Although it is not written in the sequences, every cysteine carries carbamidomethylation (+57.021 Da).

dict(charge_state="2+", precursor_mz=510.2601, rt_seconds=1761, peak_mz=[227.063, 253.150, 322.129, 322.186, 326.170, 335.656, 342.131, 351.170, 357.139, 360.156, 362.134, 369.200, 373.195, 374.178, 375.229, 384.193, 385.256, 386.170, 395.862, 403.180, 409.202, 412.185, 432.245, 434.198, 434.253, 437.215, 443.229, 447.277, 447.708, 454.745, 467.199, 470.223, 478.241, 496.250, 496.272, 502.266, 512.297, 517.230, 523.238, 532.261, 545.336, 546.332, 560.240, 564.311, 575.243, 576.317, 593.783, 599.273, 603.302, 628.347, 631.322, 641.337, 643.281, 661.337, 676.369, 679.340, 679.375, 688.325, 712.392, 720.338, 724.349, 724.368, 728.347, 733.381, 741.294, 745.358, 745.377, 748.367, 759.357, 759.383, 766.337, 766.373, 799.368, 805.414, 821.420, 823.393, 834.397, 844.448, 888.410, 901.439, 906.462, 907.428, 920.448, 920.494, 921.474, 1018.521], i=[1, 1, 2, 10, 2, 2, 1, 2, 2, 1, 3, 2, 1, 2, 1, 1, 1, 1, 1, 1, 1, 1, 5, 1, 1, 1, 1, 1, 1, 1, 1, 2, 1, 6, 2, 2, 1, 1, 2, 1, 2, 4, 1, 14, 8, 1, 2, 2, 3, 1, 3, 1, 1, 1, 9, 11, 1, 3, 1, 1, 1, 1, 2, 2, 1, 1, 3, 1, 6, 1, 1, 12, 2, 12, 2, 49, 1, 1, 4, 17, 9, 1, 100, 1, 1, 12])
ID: VPGSDLEFR, probability 99%
Mass error: -2.7 ppm | Share of listed intensity explained: 52% | Bonds covered: 6 of 8
Fragment annotation: 322.186 y2, 564.311 y4, 679.340 y5, 766.373 y6, 823.393 y7, 920.448 y8, 434.198 y3-NH3, 661.337 y5-H2O, 748.367 y6-H2O, 357.139 int PGSD, 470.223 int PGSDL

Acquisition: The sample derives from Caulobacter vibrioides NA1000. Experimental condition: strain: NA1000; material: whole cells. Enzyme: trypsin. Mass spectrometer: timsTOF Pro.